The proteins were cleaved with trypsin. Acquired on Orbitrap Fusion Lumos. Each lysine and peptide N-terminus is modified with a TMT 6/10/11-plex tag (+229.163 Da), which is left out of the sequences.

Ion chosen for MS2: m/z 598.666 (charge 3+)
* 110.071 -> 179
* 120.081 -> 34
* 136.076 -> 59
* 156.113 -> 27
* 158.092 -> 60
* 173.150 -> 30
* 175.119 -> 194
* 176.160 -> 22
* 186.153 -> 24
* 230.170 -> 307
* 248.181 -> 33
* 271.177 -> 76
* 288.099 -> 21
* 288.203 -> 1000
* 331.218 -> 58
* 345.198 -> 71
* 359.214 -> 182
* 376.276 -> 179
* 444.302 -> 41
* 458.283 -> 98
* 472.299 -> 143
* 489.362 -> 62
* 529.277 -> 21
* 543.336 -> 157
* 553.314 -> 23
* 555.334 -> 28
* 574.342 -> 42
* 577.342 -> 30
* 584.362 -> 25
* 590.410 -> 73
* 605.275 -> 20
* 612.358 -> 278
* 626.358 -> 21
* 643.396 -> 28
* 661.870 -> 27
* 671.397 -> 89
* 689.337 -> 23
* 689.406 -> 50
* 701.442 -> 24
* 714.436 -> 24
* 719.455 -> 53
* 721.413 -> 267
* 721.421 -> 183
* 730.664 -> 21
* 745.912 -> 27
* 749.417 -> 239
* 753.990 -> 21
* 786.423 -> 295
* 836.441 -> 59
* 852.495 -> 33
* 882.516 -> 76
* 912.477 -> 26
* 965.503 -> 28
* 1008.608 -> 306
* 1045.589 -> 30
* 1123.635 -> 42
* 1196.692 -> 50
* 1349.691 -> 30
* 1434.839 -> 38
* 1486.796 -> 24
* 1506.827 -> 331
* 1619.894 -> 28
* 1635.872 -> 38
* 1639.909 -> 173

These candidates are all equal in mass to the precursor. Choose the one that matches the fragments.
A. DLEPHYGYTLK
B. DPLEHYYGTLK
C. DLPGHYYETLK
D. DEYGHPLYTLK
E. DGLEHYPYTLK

C, i.e. DLPGHYYETLK.

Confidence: 0.99
Peak assignments:
* 110.071 = immonium H
* 136.076 = immonium Y
* 230.170 = intact tag
* 345.198 = b1
* 376.276 = y1
* 458.283 = b2
* 489.362 = y2
* 555.334 = b3
* 584.362 = a4
* 590.410 = y3
* 612.358 = b4
* 701.442 = y4-H2O
* 719.455 = y4
* 721.421 = a5
* 749.417 = b5
* 882.516 = y5
* 912.477 = b6
* 1045.589 = y6